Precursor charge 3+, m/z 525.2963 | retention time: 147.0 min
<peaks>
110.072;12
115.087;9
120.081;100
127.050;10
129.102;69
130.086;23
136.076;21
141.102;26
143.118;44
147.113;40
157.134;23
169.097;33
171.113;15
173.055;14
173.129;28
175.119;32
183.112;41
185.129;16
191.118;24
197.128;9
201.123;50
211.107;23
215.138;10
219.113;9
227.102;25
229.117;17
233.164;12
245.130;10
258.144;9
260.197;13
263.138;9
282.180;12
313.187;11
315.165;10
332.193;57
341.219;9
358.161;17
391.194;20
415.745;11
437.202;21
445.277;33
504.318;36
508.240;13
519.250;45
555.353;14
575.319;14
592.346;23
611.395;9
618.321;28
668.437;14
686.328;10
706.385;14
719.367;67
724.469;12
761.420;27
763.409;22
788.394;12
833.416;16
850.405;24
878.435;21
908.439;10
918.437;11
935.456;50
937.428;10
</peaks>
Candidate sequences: {"(+57.02)-IKLAQLMTVQSER": "75%", "IK(+57.02)LAQLMTVQSER": "10%", "another sequence or form": "15%"}
Measured neutral mass: 1572.867 Da
Ions assigned, assuming the first: 141.102 b2-H2O^2, 143.118 a1, 171.113 b1, 175.119 y1, 233.164 b4-H2O^2, 282.180 b2-NH3, 313.187 int LAQ, 315.165 int VQS, 391.194 y3, 519.250 y4, 592.346 b10^2, 618.321 y5, 719.367 y6, 724.469 b6, 850.405 y7

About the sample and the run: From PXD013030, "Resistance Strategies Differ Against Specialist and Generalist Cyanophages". Protease for the digest: trypsin. Acquisition details: instrument Q Exactive, fragmentation HCD.